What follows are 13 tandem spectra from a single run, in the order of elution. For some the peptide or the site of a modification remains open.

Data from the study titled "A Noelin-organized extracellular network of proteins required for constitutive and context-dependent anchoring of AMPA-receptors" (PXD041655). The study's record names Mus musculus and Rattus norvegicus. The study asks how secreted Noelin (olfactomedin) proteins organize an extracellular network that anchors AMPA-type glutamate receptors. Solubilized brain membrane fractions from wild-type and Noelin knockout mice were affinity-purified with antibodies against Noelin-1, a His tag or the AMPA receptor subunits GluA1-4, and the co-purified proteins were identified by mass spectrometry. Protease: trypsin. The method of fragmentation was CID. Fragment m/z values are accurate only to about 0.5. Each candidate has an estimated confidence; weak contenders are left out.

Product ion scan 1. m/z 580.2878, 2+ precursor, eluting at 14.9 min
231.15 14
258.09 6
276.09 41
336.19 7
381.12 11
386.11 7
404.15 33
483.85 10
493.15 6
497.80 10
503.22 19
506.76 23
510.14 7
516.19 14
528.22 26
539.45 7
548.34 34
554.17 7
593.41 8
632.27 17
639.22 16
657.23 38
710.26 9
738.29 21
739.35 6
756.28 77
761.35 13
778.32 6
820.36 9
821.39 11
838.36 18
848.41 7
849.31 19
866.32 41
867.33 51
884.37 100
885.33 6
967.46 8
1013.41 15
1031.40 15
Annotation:
mz,ion
528.22,y4+
657.23,y5+
756.28,y6+
884.37,y7+
506.76,y8++
276.09,b2+
404.15,b3+
503.22,b4+
632.27,b5+
761.35,b6+
1013.41,b8+
510.14,y4-H2O+
639.22,y5-H2O+
738.29,y6-H2O+
867.33,y7-NH3+
497.80,y8-H2O++
258.09,b2-H2O+
386.11,b3-H2O+
848.41,a7+
381.12,y3-H2O+ or b6++
885.33,y7+ M+1
Candidate: FKQVEES(+27.99)HK
Certainty: medium, 70%
Lower-ranked matches: FKQVEESHK(+27.99) - very low, 10%

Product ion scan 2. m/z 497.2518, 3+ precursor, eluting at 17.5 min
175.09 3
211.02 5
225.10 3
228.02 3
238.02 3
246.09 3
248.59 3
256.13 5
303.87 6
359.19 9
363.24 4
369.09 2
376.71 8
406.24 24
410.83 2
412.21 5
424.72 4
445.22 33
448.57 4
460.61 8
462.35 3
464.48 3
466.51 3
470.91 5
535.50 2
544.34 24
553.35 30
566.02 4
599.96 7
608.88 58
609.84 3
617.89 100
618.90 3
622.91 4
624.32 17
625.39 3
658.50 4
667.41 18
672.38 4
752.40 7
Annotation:
mz,ion
175.09,y1+
246.09,y2+
359.19,y3+
624.32,y5+
752.40,y6+
376.71,y6++
445.22,y7++
553.35,y9++
617.89,y10++
667.41,y11++
256.13,b2+
622.91,b10++
544.34,y9-H2O++
608.88,y10-H2O++
406.24,y10-H2O+++
625.39,y5+ M+1
Candidate: (+27.99)-QVEESHKQHLAR
Certainty: fairly high, 85%
Mods: formylation on the N-terminus
Chemical formula: C62H100N22O21
Calculated mass: 1488.7433 Da
Intensity explained: 78%

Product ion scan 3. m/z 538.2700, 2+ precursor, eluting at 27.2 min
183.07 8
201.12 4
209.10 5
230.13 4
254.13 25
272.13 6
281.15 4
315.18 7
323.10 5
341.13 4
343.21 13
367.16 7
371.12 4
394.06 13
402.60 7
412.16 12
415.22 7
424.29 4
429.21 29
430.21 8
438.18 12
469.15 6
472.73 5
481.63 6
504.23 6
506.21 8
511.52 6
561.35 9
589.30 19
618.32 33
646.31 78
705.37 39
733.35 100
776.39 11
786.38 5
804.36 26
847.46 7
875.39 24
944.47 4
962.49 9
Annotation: none
Candidate: unassigned

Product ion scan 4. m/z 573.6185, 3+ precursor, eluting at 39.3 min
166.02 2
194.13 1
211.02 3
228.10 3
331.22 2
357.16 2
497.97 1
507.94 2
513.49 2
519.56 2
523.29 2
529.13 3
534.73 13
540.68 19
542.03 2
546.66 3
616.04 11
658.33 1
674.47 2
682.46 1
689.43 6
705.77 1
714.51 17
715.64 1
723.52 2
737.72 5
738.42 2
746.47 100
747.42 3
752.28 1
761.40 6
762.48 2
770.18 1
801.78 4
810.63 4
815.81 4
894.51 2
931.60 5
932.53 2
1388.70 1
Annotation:
mz,ion
331.22,y2+
616.04,y10++
689.43,y11++
746.47,y12++
810.63,y13++
540.68,y13+++
228.10,b2+
1388.70,b12+
534.73,y13-H2O+++
211.02,b2-NH3+
Candidate: VQNM(+15.99)SQS(+27.99)IEVLDRR
Certainty: low, 60%
Lower-ranked matches: VQNM(+15.99)S(+27.99)QSIEVLDRR - very low, 30%

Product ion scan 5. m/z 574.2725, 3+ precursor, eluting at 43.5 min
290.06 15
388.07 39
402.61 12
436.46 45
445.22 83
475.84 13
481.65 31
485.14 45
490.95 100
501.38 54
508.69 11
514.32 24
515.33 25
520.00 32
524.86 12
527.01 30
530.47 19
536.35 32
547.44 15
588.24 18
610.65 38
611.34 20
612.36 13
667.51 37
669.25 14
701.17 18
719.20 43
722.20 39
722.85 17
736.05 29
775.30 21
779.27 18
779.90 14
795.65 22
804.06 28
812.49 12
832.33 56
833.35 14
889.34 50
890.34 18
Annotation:
mz,ion
290.06,y2+
515.33,y4+
889.34,y7+
445.22,y7++
610.65,y10++
667.51,y11++
736.05,y12++
490.95,y12+++
779.27,y13++
520.00,y13+++
388.07,b3+
588.24,b5+
719.20,b6+
832.33,b7+
775.30,y6-NH3+
701.17,b6-H2O+
833.35,b7+ M+1
890.34,y7+ M+1
Candidate: YSHISMLD(-18.01)YNPKDR
Certainty: medium, 80%

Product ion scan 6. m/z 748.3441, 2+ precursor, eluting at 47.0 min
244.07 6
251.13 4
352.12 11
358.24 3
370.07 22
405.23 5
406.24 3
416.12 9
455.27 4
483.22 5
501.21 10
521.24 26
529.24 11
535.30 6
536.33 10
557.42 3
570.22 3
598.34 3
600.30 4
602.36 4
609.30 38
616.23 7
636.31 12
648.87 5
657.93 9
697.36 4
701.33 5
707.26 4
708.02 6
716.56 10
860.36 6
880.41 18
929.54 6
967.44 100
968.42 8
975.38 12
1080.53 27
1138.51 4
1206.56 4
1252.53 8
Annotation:
mz,ion
244.07,y2+
358.24,y3+
521.24,y4+
636.31,y5+
880.41,y7+
967.44,y8+
1080.53,y9+
609.30,y10++
416.12,b3+
529.24,b4+
616.23,b5+
860.36,b7+
975.38,b8+
1138.51,b9+
1252.53,b10+
600.30,y10-H2O++
598.34,b5-H2O+
251.13,a2+
501.21,a4+
968.42,y8+ M+1
Candidate: (+27.99)-YSHISMLDYNPK
Certainty: low, 45%
Lower-ranked matches: YS(+27.99)HISMLDYNPK - low, 45%

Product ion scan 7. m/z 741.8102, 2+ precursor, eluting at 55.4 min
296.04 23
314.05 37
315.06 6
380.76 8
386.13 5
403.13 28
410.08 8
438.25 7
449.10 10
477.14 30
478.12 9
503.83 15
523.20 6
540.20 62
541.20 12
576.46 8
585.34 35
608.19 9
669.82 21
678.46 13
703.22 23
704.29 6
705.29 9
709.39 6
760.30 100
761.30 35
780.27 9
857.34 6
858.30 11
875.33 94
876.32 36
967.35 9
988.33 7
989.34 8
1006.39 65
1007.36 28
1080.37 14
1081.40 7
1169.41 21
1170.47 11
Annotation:
mz,ion
403.13,y3+
540.20,y4+
703.22,y5+
760.30,y6+
380.76,y6++
875.33,y7+
438.25,y7++
1006.39,y8+
503.83,y8++
1169.41,y9+
585.34,y9++
678.46,y10++
314.05,b2+
477.14,b3+
608.19,b4+
780.27,b6+
1080.37,b8+
386.13,y3-NH3+
523.20,y4-NH3+
857.34,y7-H2O+
858.30,y7-NH3+
988.33,y8-H2O+
989.34,y8-NH3+
296.04,b2-H2O+
705.29,b5-H2O+
449.10,a3+
478.12,b3+ M+1
541.20,y4+ M+1
704.29,y5+ M+1
761.30,y6+ M+1
876.32,y7+ M+1
1007.36,y8+ M+1
1081.40,b8+ M+1
1170.47,y9+ M+1
Candidate: (+27.99)-VWYMDGYHNNR
Certainty: fairly high, 90%
Mods: formylation on the N-terminus
Chemical formula: C66H87N19O19S
Calculated mass: 1481.6146 Da
Intensity explained: 93%

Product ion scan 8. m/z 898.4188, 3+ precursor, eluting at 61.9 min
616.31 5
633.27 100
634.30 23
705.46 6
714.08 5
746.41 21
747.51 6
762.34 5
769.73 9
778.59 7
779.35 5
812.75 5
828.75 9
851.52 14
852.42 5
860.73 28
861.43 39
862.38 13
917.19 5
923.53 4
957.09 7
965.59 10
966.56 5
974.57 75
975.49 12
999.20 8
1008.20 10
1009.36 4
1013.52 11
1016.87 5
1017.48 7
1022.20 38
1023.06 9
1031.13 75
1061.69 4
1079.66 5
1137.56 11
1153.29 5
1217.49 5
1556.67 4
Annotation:
mz,ion
633.27,y5+
746.41,y6+
861.43,y7+
974.57,y8+
1137.56,y9+
762.34,b6+
1556.67,b13+
860.73,b14++
917.19,b15++
1031.13,b17++
1079.66,b18++
1153.29,b19++
705.46,b12-H2O++
769.73,b13-H2O++
851.52,b14-H2O++
965.59,b16-H2O++
1022.20,b17-H2O++ or y17-NH3++
747.51,y6+ M+1
862.38,y7+ M+1
975.49,y8+ M+1
Candidate: VHYAYQTNAS(+27.99)TYEYIDIPFQNK
Certainty: low, 40%
Lower-ranked matches: VHYAYQT(+27.99)NASTYEYIDIPFQNK - very low, 25%; VHYAYQTNAST(+27.99)YEYIDIPFQNK - very low, 25%

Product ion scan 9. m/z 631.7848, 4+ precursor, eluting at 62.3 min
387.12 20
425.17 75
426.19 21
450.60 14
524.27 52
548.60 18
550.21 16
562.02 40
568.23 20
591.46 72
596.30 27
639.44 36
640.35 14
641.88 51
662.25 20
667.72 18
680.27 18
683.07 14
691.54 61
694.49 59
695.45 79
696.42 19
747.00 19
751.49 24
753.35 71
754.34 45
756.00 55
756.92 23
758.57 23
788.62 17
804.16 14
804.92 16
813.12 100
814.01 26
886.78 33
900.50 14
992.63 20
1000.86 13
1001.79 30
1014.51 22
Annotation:
mz,ion
425.17,y3+
524.27,y4+
639.44,y5+
753.35,y6+
900.50,y7+
1014.51,y8+
758.57,y12++
562.02,b11++
641.88,b12++
691.54,b13++
756.00,b14++
813.12,b15++
1000.86,b18++
747.00,b14-H2O++
886.78,y15++ or b16++
640.35,y5+ M+1
754.34,y6+ M+1
Candidate: AGQN(+0.98)GWHVSAIC(+57.02)VENFNDVSYR
Certainty: medium, 70%
Lower-ranked matches: AGQ(+0.98)NGWHVSAIC(+57.02)VENFNDVSYR - very low, 5%

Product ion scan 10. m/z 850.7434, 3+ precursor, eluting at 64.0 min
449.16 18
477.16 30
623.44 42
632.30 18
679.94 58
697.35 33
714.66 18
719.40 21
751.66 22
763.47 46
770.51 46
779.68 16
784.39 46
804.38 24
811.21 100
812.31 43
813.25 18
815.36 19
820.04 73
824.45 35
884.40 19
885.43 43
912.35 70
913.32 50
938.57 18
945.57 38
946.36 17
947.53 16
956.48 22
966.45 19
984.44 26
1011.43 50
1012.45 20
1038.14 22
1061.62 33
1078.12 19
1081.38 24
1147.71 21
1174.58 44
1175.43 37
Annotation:
mz,ion
477.16,y5+
697.35,y7+
811.21,y8+
912.35,y9+
1011.43,y10+
1174.58,y11+
719.40,b7+
945.57,b9+
632.30,b12++
770.51,b14++
820.04,b15++
815.36,b8-NH3+
804.38,a8+
812.31,y8+ M+1
913.32,y9+ M+1
1012.45,y10+ M+1
1175.43,y11+ M+1
Candidate: RSAGEAFIIC(+57.02)GTLYVTNGYSGGT(+27.99)K
Certainty: very low, 20%
Lower-ranked matches: RSAGEAFIIC(+57.02)GTLYVTNGYS(+27.99)GGTK - very low, 20%

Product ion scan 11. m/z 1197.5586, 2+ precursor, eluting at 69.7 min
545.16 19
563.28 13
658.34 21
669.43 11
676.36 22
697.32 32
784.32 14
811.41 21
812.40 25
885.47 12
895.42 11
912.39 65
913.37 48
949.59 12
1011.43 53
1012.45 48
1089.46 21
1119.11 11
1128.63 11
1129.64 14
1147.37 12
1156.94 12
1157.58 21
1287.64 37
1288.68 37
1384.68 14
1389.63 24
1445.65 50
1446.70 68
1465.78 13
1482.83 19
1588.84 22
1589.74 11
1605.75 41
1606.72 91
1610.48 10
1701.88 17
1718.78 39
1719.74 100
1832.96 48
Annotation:
mz,ion
697.32,y7+
811.41,y8+
912.39,y9+
1011.43,y10+
1287.64,y12+
1445.65,y14+
1605.75,y15+
1718.78,y16+
563.28,b6+
676.36,b7+
949.59,b9+
1482.83,b14+
895.42,y9-NH3+
1157.58,y11-NH3+
1701.88,y16-NH3+
545.16,b6-H2O+
658.34,b7-H2O+
1089.46,b11-H2O+
913.37,y9+ M+1
1288.68,y12+ M+1
Candidate: SAGEAFIIC(+57.02)GTLYVTNGYS(+27.99)GGTK
Certainty: very low, 25%
Lower-ranked matches: SAGEAFIIC(+57.02)GTLYVTNGYSGGT(+27.99)K - very low, 15%

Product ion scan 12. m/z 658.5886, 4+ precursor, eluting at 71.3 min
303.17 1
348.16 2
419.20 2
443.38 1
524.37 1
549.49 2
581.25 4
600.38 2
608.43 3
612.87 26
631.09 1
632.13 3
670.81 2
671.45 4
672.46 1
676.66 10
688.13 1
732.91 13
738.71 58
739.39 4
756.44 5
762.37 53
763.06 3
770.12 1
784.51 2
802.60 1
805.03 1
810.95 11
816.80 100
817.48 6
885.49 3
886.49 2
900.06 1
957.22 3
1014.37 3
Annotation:
mz,ion
671.45,y5+
885.49,y7+
581.25,y14+++
957.22,y16++
762.37,y19+++
816.80,y20+++
348.16,b3+
676.66,y17+++ or b12-H2O++
738.71,y12++ or y18+++
672.46,y5+ M+1
886.49,y7+ M+1
Candidate: ALYAWNN(+0.98)GHQTLYNVTLFHVIR
Certainty: medium, 75%
Lower-ranked matches: ALYAWNNGHQTLYN(+0.98)VTLFHVIR - very low, 10%; ALYAWNNGHQ(+0.98)TLYNVTLFHVIR - very low, 5%; ALYAWN(+0.98)NGHQTLYNVTLFHVIR - very low, 5%

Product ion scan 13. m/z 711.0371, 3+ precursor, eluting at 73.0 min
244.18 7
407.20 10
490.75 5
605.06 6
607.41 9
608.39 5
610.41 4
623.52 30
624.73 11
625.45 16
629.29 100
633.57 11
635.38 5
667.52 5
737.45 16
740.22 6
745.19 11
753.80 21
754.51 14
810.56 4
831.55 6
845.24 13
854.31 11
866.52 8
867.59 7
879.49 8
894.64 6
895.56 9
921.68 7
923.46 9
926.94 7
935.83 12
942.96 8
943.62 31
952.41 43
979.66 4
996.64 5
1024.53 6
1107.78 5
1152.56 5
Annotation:
mz,ion
244.18,y2+
407.20,y3+
623.52,y5+
737.45,y6+
923.46,y7+
1024.53,y8+
1152.56,y9+
633.57,y10++
753.80,y12++
810.56,y13++
952.41,y16++
625.45,b6+
866.52,b8+
979.66,b9+
1107.78,b10+
605.06,b11++
845.24,y14-H2O++
894.64,y15-H2O++
607.41,b6-H2O+
935.83,b16-H2O++
854.31,y14++ or b15-H2O++
Candidate: LDPVSLQILQTWNTS(+27.99)YPK
Certainty: low, 55%
Lower-ranked matches: LDPVSLQILQTWNT(+27.99)SYPK - very low, 35%